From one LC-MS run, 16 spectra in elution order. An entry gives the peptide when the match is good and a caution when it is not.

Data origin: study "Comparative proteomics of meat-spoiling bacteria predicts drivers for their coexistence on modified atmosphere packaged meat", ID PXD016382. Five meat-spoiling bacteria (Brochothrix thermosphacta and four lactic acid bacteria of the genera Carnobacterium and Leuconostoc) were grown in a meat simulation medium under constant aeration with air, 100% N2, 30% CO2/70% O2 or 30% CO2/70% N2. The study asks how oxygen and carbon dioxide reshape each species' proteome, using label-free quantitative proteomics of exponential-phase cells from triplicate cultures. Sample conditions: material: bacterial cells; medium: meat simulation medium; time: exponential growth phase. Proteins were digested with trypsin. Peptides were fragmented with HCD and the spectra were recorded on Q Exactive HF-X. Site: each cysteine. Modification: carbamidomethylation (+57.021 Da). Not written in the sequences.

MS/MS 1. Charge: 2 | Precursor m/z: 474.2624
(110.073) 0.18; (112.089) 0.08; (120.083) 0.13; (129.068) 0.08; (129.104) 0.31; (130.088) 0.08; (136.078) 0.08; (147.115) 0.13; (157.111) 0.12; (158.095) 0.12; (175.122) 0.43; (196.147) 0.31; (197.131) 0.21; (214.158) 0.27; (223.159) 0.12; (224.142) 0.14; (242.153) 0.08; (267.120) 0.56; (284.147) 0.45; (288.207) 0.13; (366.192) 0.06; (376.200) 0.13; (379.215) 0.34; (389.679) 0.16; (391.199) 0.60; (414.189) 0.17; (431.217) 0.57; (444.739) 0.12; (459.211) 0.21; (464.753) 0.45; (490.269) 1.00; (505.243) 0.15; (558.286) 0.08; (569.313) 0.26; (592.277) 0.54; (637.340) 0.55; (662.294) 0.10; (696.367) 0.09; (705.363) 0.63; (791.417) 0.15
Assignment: RPVTDGFR
Probability correct: 90%
Explained intensity: 14%
Measured neutral mass: 946.510 Da
Annotated peaks: y1 175.12 | y3 379.22 | y7 791.42 | b5 569.31 | y1-NH3 158.10 | immonium F 120.08

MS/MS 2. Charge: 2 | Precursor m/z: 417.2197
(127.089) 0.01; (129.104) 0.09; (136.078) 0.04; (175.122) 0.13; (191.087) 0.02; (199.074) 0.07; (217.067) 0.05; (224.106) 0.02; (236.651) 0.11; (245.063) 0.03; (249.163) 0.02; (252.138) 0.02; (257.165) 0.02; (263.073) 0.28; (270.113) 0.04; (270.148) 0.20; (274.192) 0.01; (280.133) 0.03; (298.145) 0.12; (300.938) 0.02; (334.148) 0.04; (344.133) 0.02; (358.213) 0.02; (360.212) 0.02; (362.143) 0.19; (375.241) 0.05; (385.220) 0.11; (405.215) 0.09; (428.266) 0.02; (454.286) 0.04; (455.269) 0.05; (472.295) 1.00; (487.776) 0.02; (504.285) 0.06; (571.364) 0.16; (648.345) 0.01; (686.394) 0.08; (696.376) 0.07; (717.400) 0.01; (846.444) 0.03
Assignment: M(ox)DVPTVR
Probability correct: 99%
Explained intensity: 74%
Protein: Trigger factor (tig, A0A1D2L5E3)
Protein positions: 391-397
Measured neutral mass: 832.425 Da
Annotated peaks: y1 175.12 | y2 274.19 | y3 375.24 | y4 472.30 | y4^2 236.65 | y5 571.36 | y6 686.39 | b2 263.07 | b3 362.14 | y2-NH3 257.17 | y3-NH3 358.21 | y4-H2O 454.29 | y4-NH3 455.27 | b2-CH4SO 199.07 | b2-H2O 245.06 | b3-CH4SO 298.15 | b3-H2O 344.13 | a3 334.15 | p-CH4SO^2 385.22

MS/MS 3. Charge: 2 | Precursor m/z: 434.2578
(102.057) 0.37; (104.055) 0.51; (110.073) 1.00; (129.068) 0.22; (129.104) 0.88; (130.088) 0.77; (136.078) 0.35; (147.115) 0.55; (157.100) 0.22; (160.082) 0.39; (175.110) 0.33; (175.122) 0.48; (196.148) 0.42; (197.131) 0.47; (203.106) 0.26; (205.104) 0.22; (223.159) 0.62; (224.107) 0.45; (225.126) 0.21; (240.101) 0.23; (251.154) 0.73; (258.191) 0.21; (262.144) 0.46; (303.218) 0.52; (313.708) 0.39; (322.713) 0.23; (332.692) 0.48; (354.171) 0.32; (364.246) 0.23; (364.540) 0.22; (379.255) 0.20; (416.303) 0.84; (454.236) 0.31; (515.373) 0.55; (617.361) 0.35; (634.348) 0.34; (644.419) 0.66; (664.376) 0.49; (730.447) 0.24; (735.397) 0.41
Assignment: HLIIEDK
Probability correct: 99%
Explained intensity: 35%
Measured neutral mass: 866.501 Da
Annotated peaks: y1 147.12 | y2 262.14 | y5 617.36 | y6 730.45 | b2 251.15 | y1-H2O 129.10 | y1-NH3 130.09 | a2 223.16 | immonium E 102.06 | immonium H 110.07

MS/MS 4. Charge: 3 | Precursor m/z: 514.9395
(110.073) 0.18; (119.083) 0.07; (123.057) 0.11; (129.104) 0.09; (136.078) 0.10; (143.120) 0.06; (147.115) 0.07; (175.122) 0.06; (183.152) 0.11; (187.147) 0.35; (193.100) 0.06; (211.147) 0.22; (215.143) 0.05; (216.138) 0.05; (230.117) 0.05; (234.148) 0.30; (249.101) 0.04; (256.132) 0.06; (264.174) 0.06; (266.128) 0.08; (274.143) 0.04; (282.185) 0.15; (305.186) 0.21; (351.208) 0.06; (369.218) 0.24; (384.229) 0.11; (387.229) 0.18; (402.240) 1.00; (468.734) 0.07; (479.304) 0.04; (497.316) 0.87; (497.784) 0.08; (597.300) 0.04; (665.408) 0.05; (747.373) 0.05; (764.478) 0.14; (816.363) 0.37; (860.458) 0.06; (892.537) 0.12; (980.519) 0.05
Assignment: TQGYIDNDYVVKK
Probability correct: 90%
Explained intensity: 4%
Measured neutral mass: 1541.797 Da
Annotated peaks: y1 147.12 | y8 980.52 | b2 230.12 | immonium Y 136.08

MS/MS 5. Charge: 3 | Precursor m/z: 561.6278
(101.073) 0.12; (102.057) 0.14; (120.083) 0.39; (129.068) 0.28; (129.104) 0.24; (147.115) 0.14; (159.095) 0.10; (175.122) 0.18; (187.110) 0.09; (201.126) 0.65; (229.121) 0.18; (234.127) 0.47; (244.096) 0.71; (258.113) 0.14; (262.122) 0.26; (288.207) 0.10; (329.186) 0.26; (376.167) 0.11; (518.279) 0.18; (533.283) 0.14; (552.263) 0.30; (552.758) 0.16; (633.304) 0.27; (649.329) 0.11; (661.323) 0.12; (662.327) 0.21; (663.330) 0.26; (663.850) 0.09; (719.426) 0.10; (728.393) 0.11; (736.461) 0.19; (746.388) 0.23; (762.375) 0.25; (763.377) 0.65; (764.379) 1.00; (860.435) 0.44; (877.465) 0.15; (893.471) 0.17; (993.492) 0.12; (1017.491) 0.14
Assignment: AGEVSGFTTNPSLM(ox)KK
Probability correct: 90%
Explained intensity: 18%
Measured neutral mass: 1681.862 Da
Annotated peaks: y1 147.12 | y6 719.43 | y9^2 518.28 | y12^2 663.85 | b2 129.07 | b3 258.11 | y1-H2O 129.10 | a2 101.07 | immonium E 102.06 | immonium F 120.08

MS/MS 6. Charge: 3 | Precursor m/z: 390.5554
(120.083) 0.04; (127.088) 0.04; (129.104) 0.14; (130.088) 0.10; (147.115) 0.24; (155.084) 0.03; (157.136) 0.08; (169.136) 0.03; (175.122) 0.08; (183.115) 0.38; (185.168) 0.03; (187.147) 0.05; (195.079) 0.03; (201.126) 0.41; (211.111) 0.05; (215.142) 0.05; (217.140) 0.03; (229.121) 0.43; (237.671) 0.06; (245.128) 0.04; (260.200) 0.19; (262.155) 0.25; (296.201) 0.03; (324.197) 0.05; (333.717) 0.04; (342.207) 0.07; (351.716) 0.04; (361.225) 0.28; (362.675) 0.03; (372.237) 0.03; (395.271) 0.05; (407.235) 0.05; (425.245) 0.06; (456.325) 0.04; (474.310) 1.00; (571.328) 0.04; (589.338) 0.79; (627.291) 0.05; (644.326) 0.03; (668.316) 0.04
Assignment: QM(ox)AHIEAIIK
Probability correct: 45%
Alternative assignments: TFDRNYIIK 5%; another sequence or form 50%
Different peptides fit this precursor.
Measured neutral mass: 1168.644 Da
Annotated peaks (best match): y1 147.12 | y2 260.20 | y3^2 187.15 | y1-NH3 130.09

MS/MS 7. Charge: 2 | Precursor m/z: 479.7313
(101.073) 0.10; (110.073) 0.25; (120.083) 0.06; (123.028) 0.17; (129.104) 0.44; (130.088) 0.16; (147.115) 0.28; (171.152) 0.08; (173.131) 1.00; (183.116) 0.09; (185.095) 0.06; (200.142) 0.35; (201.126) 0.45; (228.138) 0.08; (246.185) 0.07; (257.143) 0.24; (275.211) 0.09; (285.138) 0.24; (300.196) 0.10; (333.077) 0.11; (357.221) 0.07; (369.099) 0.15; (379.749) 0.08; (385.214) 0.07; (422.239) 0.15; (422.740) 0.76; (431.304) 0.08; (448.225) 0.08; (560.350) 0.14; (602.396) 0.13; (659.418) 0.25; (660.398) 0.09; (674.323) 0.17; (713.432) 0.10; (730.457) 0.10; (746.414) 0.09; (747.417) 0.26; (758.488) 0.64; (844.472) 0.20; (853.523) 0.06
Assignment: HFPEWDK
Probability correct: 85%
Alternative assignments: another sequence or form 15%
Explained intensity: 18%
Protein: Acyl-CoA thioesterase (yneP, A0A1D2KRE0)
Protein positions: 127-133
Measured neutral mass: 957.448 Da
Annotated peaks: y1 147.12 | y3 448.23 | y5 674.32 | b2 285.14 | y1-NH3 130.09 | a2 257.14 | immonium H 110.07 | immonium F 120.08

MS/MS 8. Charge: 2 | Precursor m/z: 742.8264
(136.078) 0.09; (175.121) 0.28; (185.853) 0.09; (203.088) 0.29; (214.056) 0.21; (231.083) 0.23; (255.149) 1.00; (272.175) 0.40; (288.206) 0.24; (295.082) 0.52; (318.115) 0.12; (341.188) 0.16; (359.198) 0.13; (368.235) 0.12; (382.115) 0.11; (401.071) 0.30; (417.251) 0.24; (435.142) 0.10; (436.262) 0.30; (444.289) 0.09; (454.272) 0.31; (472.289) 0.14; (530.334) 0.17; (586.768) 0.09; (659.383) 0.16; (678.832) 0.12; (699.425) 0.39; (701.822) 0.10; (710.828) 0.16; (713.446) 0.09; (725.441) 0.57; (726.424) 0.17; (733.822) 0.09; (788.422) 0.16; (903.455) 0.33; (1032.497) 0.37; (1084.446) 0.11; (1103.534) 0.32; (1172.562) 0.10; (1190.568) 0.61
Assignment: M(ox)M(ox)SAEDEEIELR
Probability correct: 99%
Explained intensity: 45%
Protein: DNA-directed RNA polymerase subunit beta (rpoB, A0A1D2JV75)
Protein positions: 1142-1153
Measured neutral mass: 1483.638 Da
Annotated peaks: y1 175.12 | y2 288.21 | y3 417.25 | y4 530.33 | y5 659.38 | y6 788.42 | y7 903.46 | y8 1032.50 | y9 1103.53 | y10 1190.57 | b2 295.08 | b3 382.12 | y10-H2O 1172.56 | b2-CH4SO 231.08 | b3-CH4SO 318.12 | b4-H2O 435.14 | p-CH4SO^2 710.83 | p-H2O^2 733.82

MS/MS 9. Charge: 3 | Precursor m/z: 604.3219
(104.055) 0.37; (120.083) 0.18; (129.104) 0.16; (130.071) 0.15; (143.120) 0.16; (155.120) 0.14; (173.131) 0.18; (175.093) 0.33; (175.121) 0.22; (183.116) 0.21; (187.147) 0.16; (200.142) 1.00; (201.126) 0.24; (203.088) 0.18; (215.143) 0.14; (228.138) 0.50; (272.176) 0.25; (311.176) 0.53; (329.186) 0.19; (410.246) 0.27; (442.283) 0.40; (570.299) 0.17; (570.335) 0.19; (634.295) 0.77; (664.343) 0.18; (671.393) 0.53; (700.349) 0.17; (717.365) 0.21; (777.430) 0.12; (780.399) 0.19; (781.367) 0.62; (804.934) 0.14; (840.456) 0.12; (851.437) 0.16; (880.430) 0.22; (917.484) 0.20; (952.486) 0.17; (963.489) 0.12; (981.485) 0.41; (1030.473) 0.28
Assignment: MAGNTLDNDILNHVKR
Probability correct: 60%
Alternative assignments: another sequence or form 40%
Measured neutral mass: 1809.944 Da
Annotated peaks: y1 175.12 | y14^2 804.93 | y15^2 840.46 | b2 203.09 | a2 175.09 | immonium M 104.06

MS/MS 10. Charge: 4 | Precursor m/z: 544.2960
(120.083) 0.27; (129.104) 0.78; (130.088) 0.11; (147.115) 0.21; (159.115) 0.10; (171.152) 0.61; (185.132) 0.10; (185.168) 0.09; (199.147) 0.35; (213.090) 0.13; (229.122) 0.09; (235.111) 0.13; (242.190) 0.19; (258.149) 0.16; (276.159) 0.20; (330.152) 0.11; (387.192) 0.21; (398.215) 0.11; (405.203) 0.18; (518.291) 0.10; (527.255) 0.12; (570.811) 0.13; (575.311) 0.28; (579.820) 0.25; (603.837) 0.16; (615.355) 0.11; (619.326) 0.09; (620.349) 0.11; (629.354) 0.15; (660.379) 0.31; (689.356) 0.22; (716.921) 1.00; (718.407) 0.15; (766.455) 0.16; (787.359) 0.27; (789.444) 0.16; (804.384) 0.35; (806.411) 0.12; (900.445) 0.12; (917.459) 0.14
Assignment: LKVGDKAPDFSVLDNGLEEK
Probability correct: 99%
Explained intensity: 54%
Protein: Thiol peroxidase (tpx, A0A291KH58)
Protein positions: 19-38
Measured neutral mass: 2173.155 Da
Annotated peaks: y1 147.12 | y2 276.16 | y3 405.20 | y4 518.29 | y5 575.31 | y6 689.36 | y7 804.38 | b2 242.19 | b11^2 579.82 | b12^2 629.35 | y1-H2O 129.10 | y1-NH3 130.09 | y2-H2O 258.15 | y3-H2O 387.19 | y7-NH3 787.36 | y8-NH3 900.45 | b11-H2O^2 570.81 | b12-H2O^2 620.35 | internal-PD 213.09 | internal-LD 229.12 | internal-FS 235.11 | immonium F 120.08

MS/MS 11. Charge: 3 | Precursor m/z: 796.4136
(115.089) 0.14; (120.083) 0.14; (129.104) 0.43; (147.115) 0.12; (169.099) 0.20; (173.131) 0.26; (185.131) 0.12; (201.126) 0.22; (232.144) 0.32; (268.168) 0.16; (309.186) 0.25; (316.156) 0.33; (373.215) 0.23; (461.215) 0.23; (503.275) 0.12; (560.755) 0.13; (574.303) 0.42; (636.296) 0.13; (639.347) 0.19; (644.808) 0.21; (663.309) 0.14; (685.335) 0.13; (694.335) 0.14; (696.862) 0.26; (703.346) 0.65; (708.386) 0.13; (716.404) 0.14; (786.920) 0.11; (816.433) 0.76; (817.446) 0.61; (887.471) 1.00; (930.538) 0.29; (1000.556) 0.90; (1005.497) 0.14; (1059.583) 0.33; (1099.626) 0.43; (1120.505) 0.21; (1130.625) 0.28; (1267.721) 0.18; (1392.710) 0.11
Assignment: LKETTGNNDM(ox)PAVIALELNDGR
Probability correct: 90%
Explained intensity: 56%
Protein: DUF1846 domain-containing protein (BTBSAS_50129, A0A1D2LNM7)
Protein positions: 355-376
Measured neutral mass: 2386.219 Da
Annotated peaks: y2 232.14 | y4 461.22 | y5 574.30 | y6 703.35 | y7 816.43 | y8 887.47 | y9 1000.56 | y10 1099.63 | y12 1267.72 | b10 1120.51 | b10^2 560.76 | b12^2 644.81 | b13^2 694.34 | y6-H2O 685.34 | b12-NH3^2 636.30 | internal-PA 169.10 | internal-IA 185.13 | internal-PAV 268.17

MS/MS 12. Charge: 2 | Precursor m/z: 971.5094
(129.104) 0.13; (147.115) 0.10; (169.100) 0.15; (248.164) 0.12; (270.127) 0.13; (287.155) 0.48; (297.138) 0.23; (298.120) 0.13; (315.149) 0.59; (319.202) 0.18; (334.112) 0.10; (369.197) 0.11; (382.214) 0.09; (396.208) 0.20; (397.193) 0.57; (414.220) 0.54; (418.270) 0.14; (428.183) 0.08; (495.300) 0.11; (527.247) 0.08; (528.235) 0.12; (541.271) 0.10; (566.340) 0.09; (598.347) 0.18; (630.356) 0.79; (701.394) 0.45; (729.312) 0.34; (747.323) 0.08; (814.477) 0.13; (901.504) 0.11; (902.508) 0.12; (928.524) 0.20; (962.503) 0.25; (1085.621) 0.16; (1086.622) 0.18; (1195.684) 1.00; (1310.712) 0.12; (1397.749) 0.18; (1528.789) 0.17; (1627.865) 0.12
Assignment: QWVMSDPGLNIAPDVATK
Probability correct: 99%
Explained intensity: 89%
Protein: Phosphotransacetylase (BTBSAS_100103, A0A291BVQ7)
Protein positions: 119-136
Measured neutral mass: 1941.004 Da
Annotated peaks: y1 147.12 | y2 248.16 | y3 319.20 | y4 418.27 | y6 630.36 | y7 701.39 | y8 814.48 | y9 928.52 | y12 1195.68 | y12^2 598.35 | y13 1310.71 | y14 1397.75 | y15 1528.79 | y16 1627.87 | b2 315.15 | b3 414.22 | b6 747.32 | y1-H2O 129.10 | b2-H2O 297.14 | b2-NH3 298.12 | b3-H2O 396.21 | b3-NH3 397.19 | b4-H2O 527.25 | b4-NH3 528.24 | b6-H2O 729.31 | a2 287.16 | p-H2O^2 962.50 | internal-AP 169.10 | internal-MSD 334.11 | internal-PGLN 382.21 | internal-PGLNI 495.30 | internal-PGLNIA 566.34

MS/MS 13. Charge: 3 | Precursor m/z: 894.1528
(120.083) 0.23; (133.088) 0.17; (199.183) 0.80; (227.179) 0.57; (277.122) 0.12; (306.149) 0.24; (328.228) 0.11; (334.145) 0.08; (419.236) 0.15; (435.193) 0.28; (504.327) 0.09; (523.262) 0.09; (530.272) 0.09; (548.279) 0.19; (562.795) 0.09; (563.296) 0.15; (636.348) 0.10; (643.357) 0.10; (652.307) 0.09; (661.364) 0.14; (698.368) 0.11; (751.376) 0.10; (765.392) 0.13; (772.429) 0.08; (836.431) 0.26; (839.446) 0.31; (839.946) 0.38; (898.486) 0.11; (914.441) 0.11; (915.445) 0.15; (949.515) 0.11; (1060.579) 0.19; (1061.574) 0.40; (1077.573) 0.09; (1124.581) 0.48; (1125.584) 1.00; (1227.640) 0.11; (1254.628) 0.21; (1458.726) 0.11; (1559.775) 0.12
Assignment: IIEGLNQVLHADQTAQIALETM(ox)AGK
Probability correct: 90%
Explained intensity: 30%
Protein: Probable endonuclease 4 (nfo, A0A1D2KD27)
Protein positions: 126-150
Measured neutral mass: 2679.437 Da
Annotated peaks: y5 523.26 | y6 652.31 | y7 765.39 | y8 836.43 | y9 949.52 | y10 1077.57 | y23^2 1227.64 | b2 227.18 | y8-CH4SO 772.43 | b12-H2O^2 643.36 | a2 199.18 | a3 328.23
Probably mixed in: ILTGFEPIYDATAM(ox)VK [z=2] - y6 636.35 | b6 661.36 | y7 751.38 | y8 914.44 | y10 1124.58

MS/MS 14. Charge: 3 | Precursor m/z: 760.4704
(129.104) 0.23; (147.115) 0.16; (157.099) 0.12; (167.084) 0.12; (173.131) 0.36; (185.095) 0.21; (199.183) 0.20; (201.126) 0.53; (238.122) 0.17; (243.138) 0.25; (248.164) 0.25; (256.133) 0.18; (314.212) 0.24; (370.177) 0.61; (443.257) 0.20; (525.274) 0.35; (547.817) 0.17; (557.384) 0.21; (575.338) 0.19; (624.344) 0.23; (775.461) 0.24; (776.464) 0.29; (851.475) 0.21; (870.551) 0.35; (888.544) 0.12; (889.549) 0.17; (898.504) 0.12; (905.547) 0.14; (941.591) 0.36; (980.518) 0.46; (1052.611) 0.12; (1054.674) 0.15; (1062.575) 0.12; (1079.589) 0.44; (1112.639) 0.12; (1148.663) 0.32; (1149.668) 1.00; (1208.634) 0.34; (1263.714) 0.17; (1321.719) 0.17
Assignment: LLDKAVEELTLIAGQKPVITK
Probability correct: 90%
Explained intensity: 24%
Protein: Large ribosomal subunit protein uL5 (rplE, A0A1D2KUG4)
Protein positions: 49-69
Measured neutral mass: 2278.389 Da
Annotated peaks: y1 147.12 | y2 248.16 | y8 870.55 | y9 941.59 | y10 1054.67 | y17^2 905.55 | b8 898.50 | b10 1112.64 | y1-H2O 129.10 | b10-H2O^2 547.82 | a2 199.18 | a3 314.21

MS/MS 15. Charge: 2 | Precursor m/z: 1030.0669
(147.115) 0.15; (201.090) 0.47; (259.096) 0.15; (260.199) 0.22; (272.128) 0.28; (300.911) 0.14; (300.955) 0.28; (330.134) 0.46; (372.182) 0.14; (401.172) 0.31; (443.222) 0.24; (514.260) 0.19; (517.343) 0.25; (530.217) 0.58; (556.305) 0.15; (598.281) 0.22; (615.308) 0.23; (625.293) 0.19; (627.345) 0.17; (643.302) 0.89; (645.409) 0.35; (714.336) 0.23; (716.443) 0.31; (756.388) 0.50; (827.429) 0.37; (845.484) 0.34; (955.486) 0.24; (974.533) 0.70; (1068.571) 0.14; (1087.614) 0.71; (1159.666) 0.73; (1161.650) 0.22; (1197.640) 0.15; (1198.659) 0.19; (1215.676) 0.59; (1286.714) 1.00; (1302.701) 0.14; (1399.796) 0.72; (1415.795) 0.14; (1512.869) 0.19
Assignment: GLGIINVMDLFGAGSVRPDK
Probability correct: 60%
Alternative assignments: another sequence or form 40%
Measured neutral mass: 2058.119 Da
Annotated peaks: y1 147.12

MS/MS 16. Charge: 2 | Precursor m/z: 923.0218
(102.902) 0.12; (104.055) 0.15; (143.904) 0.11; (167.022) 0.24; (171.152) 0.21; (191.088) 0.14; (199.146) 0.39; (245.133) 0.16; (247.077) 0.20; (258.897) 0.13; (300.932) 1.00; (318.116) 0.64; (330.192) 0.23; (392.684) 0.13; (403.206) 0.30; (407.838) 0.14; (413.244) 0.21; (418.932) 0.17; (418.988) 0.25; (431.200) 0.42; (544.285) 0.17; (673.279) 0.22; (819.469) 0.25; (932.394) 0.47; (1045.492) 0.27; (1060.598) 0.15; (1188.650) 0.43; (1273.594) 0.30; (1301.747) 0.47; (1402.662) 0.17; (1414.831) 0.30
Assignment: MDAIIIQQLTSELTLR
Probability correct: 90%
Explained intensity: 43%
Protein: RNA helicase transcriptional accessory protein (tex, A0A1D2LP95)
Protein positions: 1-16
Measured neutral mass: 1844.029 Da
Annotated peaks: y7 819.47 | y9 1060.60 | y10 1188.65 | y11 1301.75 | y12 1414.83 | b2 247.08 | b3 318.12 | b4 431.20 | b5 544.29 | a4 403.21 | internal-DAII 413.24 | immonium M 104.06